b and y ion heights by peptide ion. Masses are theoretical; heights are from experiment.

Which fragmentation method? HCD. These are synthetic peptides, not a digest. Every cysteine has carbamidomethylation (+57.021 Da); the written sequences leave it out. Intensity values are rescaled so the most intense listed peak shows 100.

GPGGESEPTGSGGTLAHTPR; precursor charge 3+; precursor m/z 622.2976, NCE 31
155.081 : 22 "b2"
175.119 : 9 "y1"
212.103 : 14 "b3"
255.643 : 4 "y4^2"
269.124 : 11 "b4"
272.172 : 15 "y2"
291.161 : 4 "y5^2"
347.703 : 4 "y6^2"
373.219 : 13 "y3"
398.167 : 10 "b5"
398.227 : 2 "y7^2"
426.738 : 5 "y8^2"
455.249 : 5 "y9^2"
498.765 : 3 "y10^2"
510.278 : 19 "y4"
527.275 : 11 "y11^2"
577.799 : 8 "y12^2"
581.315 : 21 "y5"
614.242 : 12 "b7"
626.326 : 100 "y13^2"
690.847 : 6 "y14^2"
694.399 : 9 "y6"
734.363 : 24 "y15^2"
798.884 : 8 "y16^2"
827.395 : 10 "y17^2"
852.469 : 5 "y8"
855.906 : 27 "y18^2"
909.490 : 9 "y9"
1013.417 : 10 "b12"
1053.544 : 9 "y11"
1251.644 : 7 "y13"

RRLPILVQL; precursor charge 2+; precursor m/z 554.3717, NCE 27
132.102 : 5 "y1"
260.160 : 21 "y2"
313.210 : 7 "b2"
318.719 : 6 "b5^2"
359.229 : 5 "y3"
375.261 : 19 "b6^2"
424.795 : 47 "b7^2"
426.294 : 8 "b3"
472.313 : 3 "y4"
488.824 : 100 "b8^2"
636.430 : 3 "b5"
682.450 : 8 "y6"
795.534 : 3 "y7"
848.583 : 13 "b7"
951.635 : 2 "y8"

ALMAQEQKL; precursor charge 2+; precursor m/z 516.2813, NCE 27
132.102 : 34 "y1"
185.128 : 47 "b2"
260.197 : 43 "y2"
316.169 : 15 "b3"
387.206 : 9 "b4"
424.221 : 27 "y7^2"
645.357 : 22 "y5"
716.394 : 65 "y6"
847.434 : 100 "y7"

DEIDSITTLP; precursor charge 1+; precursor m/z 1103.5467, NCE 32
116.071 : 8 "y1"
229.155 : 8 "y2"
245.077 : 88 "b2"
358.161 : 91 "b3"
473.188 : 57 "b4"
560.220 : 100 "b5"
673.304 : 38 "b6"
774.352 : 11 "b7"

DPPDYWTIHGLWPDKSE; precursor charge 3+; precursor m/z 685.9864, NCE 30
148.060 : 9 "y1"
213.087 : 100 "b2"
235.092 : 17 "y2"
288.137 : 3 "y5^2"
310.140 : 11 "b3"
363.187 : 23 "y3"
381.177 : 1 "y6^2"
425.167 : 5 "b4"
478.214 : 6 "y4"
534.759 : 19 "y9^2"
575.267 : 90 "y5"
588.230 : 4 "b5"
591.301 : 6 "y10^2"
641.825 : 5 "y11^2"
648.306 : 18 "b11^2"
734.865 : 8 "y12^2"
741.346 : 3 "b12^2"
761.346 : 25 "y6"
774.309 : 2 "b6"
789.872 : 2 "b13^2"
816.396 : 16 "y13^2"
873.910 : 11 "y14^2"
874.430 : 13 "y7"
922.436 : 64 "y15^2"
931.452 : 17 "y8"
988.441 : 2 "b8"
1068.511 : 14 "y9"
1181.595 : 6 "y10"
1282.643 : 6 "y11"
1468.722 : 3 "y12"
1481.685 : 3 "b12"

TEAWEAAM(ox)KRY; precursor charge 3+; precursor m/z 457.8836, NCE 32
182.081 : 33 "y1"
231.098 : 84 "b2"
302.135 : 9 "b3"
338.182 : 18 "y2"
342.679 : 7 "y5^2"
378.197 : 13 "y6^2"
442.718 : 26 "y7^2"
466.277 : 19 "y3"
535.758 : 41 "y8^2"
571.277 : 54 "y9^2"
613.313 : 20 "y4"
635.798 : 19 "y10^2"
684.350 : 36 "y5"
755.387 : 83 "y6"
884.429 : 100 "y7"
1070.509 : 5 "y8"

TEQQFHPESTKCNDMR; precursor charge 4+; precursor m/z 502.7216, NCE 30
175.119 : 9 "y1"
231.098 : 32 "b2"
306.159 : 79 "y2"
348.134 : 2 "y5^2"
359.156 : 2 "b3"
386.175 : 2 "b6^2"
412.181 : 3 "y6^2"
413.182 : 23 "y10^3"
458.868 : 11 "y11^3"
506.221 : 13 "y8^2"
507.891 : 7 "y12^3"
535.229 : 13 "y4"
550.577 : 3 "y13^3"
570.742 : 7 "y9^2"
593.262 : 11 "b10^2"
593.263 : 11 "y14^3"
619.269 : 100 "y10^2"
636.277 : 6 "y15^3"
687.798 : 16 "y11^2"
695.260 : 32 "y5"
761.332 : 13 "y12^2"
823.355 : 9 "y6"
825.362 : 7 "y13^2"
1011.435 : 7 "y8"
1237.530 : 10 "y10"

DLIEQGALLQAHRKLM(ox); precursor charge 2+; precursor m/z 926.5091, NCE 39
166.053 : 6 "y1"
229.118 : 100 "b2"
279.137 : 3 "y2"
342.202 : 33 "b3"
407.232 : 5 "y3"
471.245 : 12 "b4"
506.790 : 2 "y8^2"
563.332 : 11 "y9^2"
563.333 : 11 "y4"
627.361 : 3 "y11^2"
656.325 : 7 "b6"
691.390 : 5 "y12^2"
700.392 : 12 "y5"
727.362 : 7 "b7"
755.912 : 2 "y13^2"
771.429 : 12 "y6"
787.444 : 1 "b14^2"
812.454 : 2 "y14^2"
840.446 : 3 "b8"
899.488 : 13 "y7"
1012.572 : 11 "y8"
1125.656 : 5 "y9"
1196.693 : 2 "y10"
1253.715 : 9 "y11"
1381.773 : 2 "y12"
1510.816 : 1 "y13"

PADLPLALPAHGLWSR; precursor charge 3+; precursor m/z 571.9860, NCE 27
169.097 : 15 "b2"
175.119 : 2 "y1"
284.124 : 39 "b3"
378.201 : 9 "y6^2"
397.208 : 24 "b4"
462.246 : 34 "y8^2"
494.261 : 3 "b5"
518.788 : 8 "y9^2"
548.811 : 3 "b11^2"
554.307 : 9 "y10^2"
607.345 : 5 "b6"
610.849 : 3 "y11^2"
618.336 : 13 "y5"
659.375 : 100 "y12^2"
678.382 : 15 "b7"
715.917 : 11 "y13^2"
755.395 : 8 "y6"
773.430 : 25 "y14^2"
791.466 : 7 "b8"
808.949 : 17 "y15^2"
923.485 : 48 "y8"
1036.569 : 4 "y9"